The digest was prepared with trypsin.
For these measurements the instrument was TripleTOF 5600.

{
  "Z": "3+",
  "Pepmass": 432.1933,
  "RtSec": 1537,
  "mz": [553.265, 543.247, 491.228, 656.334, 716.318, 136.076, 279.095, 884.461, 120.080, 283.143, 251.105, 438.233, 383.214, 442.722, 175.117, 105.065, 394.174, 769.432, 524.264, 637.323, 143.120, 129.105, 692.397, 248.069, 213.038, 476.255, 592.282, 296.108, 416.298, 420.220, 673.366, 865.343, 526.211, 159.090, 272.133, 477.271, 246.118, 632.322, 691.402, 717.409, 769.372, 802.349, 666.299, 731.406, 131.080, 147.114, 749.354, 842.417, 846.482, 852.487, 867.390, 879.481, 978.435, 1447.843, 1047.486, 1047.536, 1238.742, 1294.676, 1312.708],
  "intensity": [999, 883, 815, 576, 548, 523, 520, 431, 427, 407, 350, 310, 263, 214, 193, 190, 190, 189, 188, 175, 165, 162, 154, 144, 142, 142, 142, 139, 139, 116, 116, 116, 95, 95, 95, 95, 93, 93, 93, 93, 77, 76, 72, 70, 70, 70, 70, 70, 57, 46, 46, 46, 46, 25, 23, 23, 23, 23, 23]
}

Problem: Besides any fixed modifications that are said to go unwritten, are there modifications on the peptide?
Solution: Yes - carbamidomethylation on C2 and carbamidomethylation on C7.

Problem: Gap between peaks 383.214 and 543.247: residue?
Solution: The distance between the peaks is 160.033, which fits the residue mass of cysteine (C) with carbamidomethylation, 160.031.

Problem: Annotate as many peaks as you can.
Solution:
y1: 175.117
y3: 383.214
y4: 543.247
y5: 656.334
y7++: 442.722
y8: 1047.486
y8++: 524.264
b2: 248.069
y4-NH3: 526.211
immonium Y: 136.076

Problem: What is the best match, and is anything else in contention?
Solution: SC[+57.0215]YDLLC[+57.0215]HAR
Assignment confidence: 99%